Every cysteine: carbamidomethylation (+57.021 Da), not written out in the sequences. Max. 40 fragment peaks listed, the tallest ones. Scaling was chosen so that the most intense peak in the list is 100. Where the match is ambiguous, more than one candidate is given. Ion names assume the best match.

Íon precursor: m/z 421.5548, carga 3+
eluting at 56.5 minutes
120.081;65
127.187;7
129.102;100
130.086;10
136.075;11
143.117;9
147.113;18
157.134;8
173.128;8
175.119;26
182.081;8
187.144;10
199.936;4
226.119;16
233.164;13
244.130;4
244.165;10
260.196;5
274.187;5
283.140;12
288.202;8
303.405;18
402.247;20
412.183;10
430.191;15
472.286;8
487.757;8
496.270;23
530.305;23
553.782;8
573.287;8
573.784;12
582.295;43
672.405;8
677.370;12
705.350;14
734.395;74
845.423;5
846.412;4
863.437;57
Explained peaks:
175.119: y1
288.202: y2
402.247: y3
530.305: y4
677.370: y5
734.395: y6
863.437: y7
496.270: y8^2+
553.782: y9^2+
582.295: y10^2+
845.423: y7-H2O
846.412: y7-NH3
487.757: y8-NH3^2+
573.287: y10-H2O^2+
573.784: y10-NH3^2+
129.102: a2
244.130: a3
430.191: internal GDKE
120.081: imm. F
Putative IDs: {"VGDKEGFQNLR": "99%"}
Modifications: none
Molecular formula: C54H87N17O18
Calculated monoisotopic mass: 1261.6415 Da
Bonds covered: 10 of 10
Observed mass: 1261.643 Da

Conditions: Enzyme used for proteolysis: trypsin. The data were collected using HCD fragmentation.